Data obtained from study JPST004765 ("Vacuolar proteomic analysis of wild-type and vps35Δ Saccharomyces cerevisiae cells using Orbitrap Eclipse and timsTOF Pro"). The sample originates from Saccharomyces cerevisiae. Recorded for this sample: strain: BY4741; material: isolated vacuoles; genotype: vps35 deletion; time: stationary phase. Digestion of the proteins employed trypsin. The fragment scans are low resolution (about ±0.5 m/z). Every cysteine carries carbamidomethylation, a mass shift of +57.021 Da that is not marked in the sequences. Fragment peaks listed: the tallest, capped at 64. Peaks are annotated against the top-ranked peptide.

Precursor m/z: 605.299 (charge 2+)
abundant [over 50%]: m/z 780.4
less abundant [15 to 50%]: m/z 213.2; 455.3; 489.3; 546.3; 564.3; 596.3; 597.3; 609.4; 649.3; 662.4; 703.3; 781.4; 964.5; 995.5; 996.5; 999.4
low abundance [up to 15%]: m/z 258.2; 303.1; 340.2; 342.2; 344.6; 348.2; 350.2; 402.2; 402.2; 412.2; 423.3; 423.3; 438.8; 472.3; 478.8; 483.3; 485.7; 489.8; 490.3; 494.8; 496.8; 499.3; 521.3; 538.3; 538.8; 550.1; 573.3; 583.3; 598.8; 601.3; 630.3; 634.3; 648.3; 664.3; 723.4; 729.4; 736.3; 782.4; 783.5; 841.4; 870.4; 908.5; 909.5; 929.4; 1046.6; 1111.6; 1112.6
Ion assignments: 423.3 y3 +YIK, 609.4 y4 +W, 723.4 y5 +N, 780.4 y6 +G, 908.5 y7 +Q, 995.5 y8 +S, 601.3 b6, 412.2 b4-H2O, 583.3 b6-H2O, 1046.6 b9-NH3, 402.2 a4, 596.3 p-H2O(2+), 781.4 y6 iso1
Sequences that fit:
1) VDSQGNWYIK (prob. 0.99)
Mods: none
Calculated monoisotopic mass: 1208.5826 Da
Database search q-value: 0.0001
Protein's organism: Saccharomyces cerevisiae
Precursor neutral mass: 1208.583 Da